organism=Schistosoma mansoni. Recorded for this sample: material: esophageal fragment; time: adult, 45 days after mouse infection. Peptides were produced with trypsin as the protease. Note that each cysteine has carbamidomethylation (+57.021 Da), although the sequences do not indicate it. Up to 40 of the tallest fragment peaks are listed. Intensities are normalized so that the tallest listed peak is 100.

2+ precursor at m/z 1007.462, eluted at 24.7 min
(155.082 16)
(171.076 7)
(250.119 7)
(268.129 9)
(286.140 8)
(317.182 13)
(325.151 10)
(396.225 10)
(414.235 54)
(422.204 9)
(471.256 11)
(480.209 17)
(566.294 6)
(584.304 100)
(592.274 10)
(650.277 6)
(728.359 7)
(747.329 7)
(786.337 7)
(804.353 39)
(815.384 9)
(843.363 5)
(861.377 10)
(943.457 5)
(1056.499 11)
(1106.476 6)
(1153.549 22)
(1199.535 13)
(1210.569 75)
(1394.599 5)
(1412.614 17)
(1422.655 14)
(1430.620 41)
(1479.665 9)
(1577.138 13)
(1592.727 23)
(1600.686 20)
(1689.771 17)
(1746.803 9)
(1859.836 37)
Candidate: GPP(ox)GPP(ox)GPDGPP(ox)GASGSP(ox)GPP(ox)GK (prob. 75%); something unlisted (prob. 25%)
Annotated peaks: b2 = 155.082 | P(ox)G internal = 171.076 | b3-18 = 250.119 | b3 = 268.129 | y3 = 317.182 | b4 = 325.151 | y4-18 = 396.225 | y4 = 414.235 | b5 = 422.204 | y5 = 471.256 | PP(ox)GPD internal = 480.209 | y6 = 584.304 | b7 = 592.274 | y8 = 728.359 | b9-18 = 786.337 | b9 = 804.353 | y9 = 815.384 | b10-18 = 843.363 | b10 = 861.377 | y11 = 943.457 | y12 = 1056.499 | y13 = 1153.549 | b14 = 1199.535 | y14 = 1210.569 | b17-18 = 1412.614 | y16 = 1422.655 | b17 = 1430.620 | y17 = 1479.665 | y18 = 1592.727 | b19 = 1600.686 | y19 = 1689.771 | y20 = 1746.803 | y21 = 1859.836